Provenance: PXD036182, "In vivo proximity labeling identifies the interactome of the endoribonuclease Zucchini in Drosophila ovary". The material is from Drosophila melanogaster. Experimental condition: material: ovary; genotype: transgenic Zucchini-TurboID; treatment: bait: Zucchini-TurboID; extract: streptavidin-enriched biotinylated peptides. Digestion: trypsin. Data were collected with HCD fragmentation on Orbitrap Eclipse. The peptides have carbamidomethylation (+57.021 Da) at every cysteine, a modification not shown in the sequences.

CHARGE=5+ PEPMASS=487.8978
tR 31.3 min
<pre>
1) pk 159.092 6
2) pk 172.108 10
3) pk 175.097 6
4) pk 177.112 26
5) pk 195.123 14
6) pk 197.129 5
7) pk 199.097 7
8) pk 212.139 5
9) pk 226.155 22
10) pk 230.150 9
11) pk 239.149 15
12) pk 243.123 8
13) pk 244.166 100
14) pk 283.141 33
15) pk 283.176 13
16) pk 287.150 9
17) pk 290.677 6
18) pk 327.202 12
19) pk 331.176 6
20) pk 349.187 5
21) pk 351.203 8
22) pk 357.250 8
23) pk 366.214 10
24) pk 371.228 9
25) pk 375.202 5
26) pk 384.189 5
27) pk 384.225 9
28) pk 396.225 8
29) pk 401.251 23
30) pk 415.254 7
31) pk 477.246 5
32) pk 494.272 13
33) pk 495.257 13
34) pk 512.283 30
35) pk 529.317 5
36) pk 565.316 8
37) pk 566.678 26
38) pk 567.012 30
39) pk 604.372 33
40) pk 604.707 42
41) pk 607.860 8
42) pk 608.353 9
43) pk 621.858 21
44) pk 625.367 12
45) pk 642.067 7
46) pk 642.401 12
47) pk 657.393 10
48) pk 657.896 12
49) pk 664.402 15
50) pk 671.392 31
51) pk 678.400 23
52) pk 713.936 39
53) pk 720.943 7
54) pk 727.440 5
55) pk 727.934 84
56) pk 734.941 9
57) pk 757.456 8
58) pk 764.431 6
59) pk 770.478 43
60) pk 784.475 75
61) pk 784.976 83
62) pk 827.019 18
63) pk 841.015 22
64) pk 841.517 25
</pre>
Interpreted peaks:
y2: 244.166
y15^3 isotope: 604.707
int(PGQ): 283.141
y15^3: 604.372
b5: 512.283
y14^3 isotope: 567.012
y14^3: 566.678
y2-18: 226.155
b5-18: 494.272
b5-17: 495.257
y16^3 isotope: 642.401
b3: 327.202
b6: 625.367
b4-18: 366.214
b2: 230.150
b4: 384.225
y3: 357.250
int(PGQI): 396.225
y16^3: 642.067
b2-18: 212.139
int(TPGQ): 384.189
Sequence: KTPGQILIRYQVQRANIVIPK
Assignment confidence: strong
Modifications: none | Elemental formula: C111H191N33O28 | Precursor error: -0.4 ppm | Matched intensity: 37% | Bond coverage: 8 of 20 | Protein match: Aldo-keto reductase 1B (Ar1, M9PF61) | Protein positions: 276-296 | Precursor neutral mass: 2434.453 Da